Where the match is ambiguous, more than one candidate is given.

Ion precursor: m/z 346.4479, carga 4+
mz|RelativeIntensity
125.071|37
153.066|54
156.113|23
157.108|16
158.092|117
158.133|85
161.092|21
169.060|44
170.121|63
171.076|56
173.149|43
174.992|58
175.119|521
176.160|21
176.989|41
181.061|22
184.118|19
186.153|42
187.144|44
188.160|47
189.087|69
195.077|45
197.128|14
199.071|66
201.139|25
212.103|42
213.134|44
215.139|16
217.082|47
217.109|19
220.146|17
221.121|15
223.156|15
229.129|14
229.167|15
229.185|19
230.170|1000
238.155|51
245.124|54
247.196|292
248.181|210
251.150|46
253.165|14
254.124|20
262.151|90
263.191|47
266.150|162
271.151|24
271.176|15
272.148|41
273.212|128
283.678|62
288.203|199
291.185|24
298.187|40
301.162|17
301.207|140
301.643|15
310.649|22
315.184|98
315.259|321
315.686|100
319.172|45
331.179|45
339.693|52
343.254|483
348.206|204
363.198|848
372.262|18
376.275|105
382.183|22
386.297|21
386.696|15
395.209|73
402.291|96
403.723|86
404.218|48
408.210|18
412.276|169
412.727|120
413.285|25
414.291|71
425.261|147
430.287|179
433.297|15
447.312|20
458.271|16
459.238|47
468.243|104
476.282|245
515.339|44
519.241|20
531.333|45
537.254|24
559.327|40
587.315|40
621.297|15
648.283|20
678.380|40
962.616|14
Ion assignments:
m/z 175.12: y1
m/z 288.20: y2
m/z 425.26: y3
m/z 213.13: y3++
m/z 291.19: y4++
m/z 348.21: y5++
m/z 412.73: y6++
m/z 343.25: b1
m/z 430.29: b2
m/z 559.33: b3
m/z 157.11: y1-H2O
m/z 158.09: y1-NH3
m/z 271.18: y2-NH3
m/z 678.38: y5-NH3
m/z 339.69: y5-NH3++
m/z 403.72: y6-H2O++
m/z 404.22: y6-NH3++
m/z 468.24: y7-H2O++
m/z 412.28: b2-H2O
m/z 315.26: a1
m/z 402.29: a2
m/z 531.33: a3
m/z 408.21: internal-NRH
m/z 537.25: internal-ENRH
m/z 230.17: tag ion
Best hit: (+229.16)-LSEENRHLR (prob. 99%)
Modifications: a TMT 6/10/11-plex tag on the N-terminus | Theoretical neutral mass: 1381.7629 Da | Precursor error: -0.3 ppm | Share of listed intensity explained: 47% | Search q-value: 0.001 | From protein: Vesicle-associated membrane protein-associated protein A (VAPA, Q9P0L0) | Position in protein: 189-197 | Taxon: Homo sapiens | Stretches of unproven order: none

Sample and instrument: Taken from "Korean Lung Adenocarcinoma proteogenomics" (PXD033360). Biological source: Homo sapiens. Recorded for this sample: material: lung tissue; clinical group: never-smoker lung adenocarcinoma without EGFR or ALK alteration; extract: tryptic peptides, high-pH reversed-phase fraction, global proteome; fraction: 5. The digestion used trypsin. The spectra come from Q Exactive, and fragmentation was by HCD.